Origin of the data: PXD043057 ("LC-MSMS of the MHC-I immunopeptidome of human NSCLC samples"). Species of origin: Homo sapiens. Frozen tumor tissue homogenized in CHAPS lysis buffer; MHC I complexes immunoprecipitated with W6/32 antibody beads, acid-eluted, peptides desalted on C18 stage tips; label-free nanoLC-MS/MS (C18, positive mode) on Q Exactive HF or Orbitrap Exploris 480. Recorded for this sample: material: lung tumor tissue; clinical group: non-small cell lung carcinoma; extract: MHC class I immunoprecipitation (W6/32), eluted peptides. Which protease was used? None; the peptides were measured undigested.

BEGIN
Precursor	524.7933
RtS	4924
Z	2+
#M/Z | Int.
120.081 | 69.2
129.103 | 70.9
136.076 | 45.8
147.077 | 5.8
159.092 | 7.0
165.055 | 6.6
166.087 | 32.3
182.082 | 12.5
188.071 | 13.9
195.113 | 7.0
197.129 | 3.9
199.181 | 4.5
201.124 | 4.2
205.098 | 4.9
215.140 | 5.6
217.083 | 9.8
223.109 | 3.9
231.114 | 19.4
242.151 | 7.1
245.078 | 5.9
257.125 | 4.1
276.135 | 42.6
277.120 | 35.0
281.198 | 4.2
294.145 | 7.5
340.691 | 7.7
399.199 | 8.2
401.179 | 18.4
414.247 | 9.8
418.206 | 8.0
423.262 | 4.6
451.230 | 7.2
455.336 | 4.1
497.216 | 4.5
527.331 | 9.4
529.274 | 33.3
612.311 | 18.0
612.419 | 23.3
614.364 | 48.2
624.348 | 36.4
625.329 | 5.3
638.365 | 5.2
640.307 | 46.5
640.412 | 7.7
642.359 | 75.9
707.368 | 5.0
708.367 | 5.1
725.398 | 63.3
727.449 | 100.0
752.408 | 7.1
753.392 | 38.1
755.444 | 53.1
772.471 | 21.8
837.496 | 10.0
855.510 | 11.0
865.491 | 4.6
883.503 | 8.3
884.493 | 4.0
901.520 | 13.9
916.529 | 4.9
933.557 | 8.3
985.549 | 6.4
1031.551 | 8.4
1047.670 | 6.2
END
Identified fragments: y1 +F 166.087, y2 +Q 294.145, y7 933.557, b2 +DE 245.078, b3 +R 401.179, b4 +K 529.274, b5 +L 642.359, b6 +I 755.444, b7 +Q 883.503, y2-H2O 276.135, y2-NH3 277.120, y7-NH3 916.529, b5-H2O 624.348, b5-NH3 625.329, b7-H2O 865.491, a2 217.083, a5 614.364, a6 727.449, a7 855.510, int(ERK) 414.247, int(ERKL) 527.331, immonium F 120.081
Hits: {"DERKLIQF": 0.99}
Modified residues: none; Chemical formula: C47H77N13O14; Calculated monoisotopic mass: 1047.5713 Da; Precursor mass error: +0.7 ppm; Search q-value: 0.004; Observed mass: 1047.572 Da; Order not shown by the fragments: none